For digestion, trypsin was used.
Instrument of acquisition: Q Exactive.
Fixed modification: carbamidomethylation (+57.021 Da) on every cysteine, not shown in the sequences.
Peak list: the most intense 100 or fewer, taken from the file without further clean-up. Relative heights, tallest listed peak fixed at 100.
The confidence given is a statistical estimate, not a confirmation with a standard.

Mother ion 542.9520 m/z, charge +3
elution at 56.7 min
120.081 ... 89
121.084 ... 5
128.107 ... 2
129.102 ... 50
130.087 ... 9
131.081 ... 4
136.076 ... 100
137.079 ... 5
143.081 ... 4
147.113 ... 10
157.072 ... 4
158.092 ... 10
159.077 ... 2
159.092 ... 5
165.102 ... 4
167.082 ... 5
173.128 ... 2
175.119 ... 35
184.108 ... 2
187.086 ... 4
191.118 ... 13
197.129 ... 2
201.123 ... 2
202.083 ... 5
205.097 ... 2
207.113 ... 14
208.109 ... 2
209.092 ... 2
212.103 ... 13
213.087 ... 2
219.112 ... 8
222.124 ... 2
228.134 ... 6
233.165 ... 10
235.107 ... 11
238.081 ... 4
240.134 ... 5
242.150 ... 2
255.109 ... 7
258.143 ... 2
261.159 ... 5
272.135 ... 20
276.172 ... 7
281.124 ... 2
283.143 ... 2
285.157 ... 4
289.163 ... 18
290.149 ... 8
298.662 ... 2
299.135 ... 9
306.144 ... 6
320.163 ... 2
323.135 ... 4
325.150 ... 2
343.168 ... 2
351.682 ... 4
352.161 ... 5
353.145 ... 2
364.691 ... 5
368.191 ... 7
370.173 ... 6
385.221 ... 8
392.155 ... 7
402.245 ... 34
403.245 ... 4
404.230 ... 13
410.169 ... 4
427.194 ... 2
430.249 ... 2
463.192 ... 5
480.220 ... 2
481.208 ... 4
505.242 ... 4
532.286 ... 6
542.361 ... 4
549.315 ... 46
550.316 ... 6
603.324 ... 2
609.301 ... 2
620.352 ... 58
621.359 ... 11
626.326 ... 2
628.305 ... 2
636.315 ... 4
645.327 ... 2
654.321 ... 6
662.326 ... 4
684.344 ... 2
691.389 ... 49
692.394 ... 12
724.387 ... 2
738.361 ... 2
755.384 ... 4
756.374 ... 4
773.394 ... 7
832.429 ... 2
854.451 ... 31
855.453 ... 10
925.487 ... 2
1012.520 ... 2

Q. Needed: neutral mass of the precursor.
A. 1625.834 Da, the result of (m/z minus 1.00728) times 3.

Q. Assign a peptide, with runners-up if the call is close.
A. FKQPNSAYAAFLNR [0.99]

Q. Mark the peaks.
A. 120.081 = Imm-F, 121.084 = Imm-F isotope, 131.081 = internal-SA-CO, 136.076 = Imm-Y, 137.079 = Imm-Y isotope, 143.081 = internal-AA, 158.092 = y(1)-NH3, 159.077 = internal-SA, 175.119 = y(1), 184.108 = internal-PN-CO, 191.118 = internal-AF-CO, 202.083 = internal-NS, 207.113 = internal-AY-CO, 212.103 = internal-PN, 219.112 = internal-AF, 228.134 = internal-LN, 233.165 = internal-FL-CO, 235.107 = internal-AY, 261.159 = internal-FL, 272.135 = y(2)-NH3, 276.172 = b(2), 281.124 = internal-PNS-H2O, 289.163 = y(2), 290.149 = internal-AAF, 299.135 = internal-PNS, 306.144 = internal-AYA, 343.168 = b(6)-NH3^2+, 351.682 = b(6)^2+, 370.173 = internal-PNSA, 385.221 = y(3)-NH3, 402.245 = y(3), 404.230 = b(3), 427.194 = internal-QPNS, 532.286 = y(4)-NH3, 549.315 = y(4), 550.316 = y(4) isotope, 603.324 = y(5)-NH3, 620.352 = y(5), 621.359 = y(5) isotope, 684.344 = b(6)-H2O, 691.389 = y(6), 692.394 = y(6) isotope, 755.384 = b(7)-H2O, 756.374 = b(7)-NH3, 773.394 = b(7), 854.451 = y(7), 855.453 = y(7) isotope, 925.487 = y(8), 1012.520 = y(9)

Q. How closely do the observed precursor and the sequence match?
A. Theoretical m/z = 542.9511, thus error = +1.7 ppm.

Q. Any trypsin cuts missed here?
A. 1 found, after K2.

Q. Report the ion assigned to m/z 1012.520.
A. m/z 1012.520, ion y(9), the last 9 residues (SAYAAFLNR), charge 1+.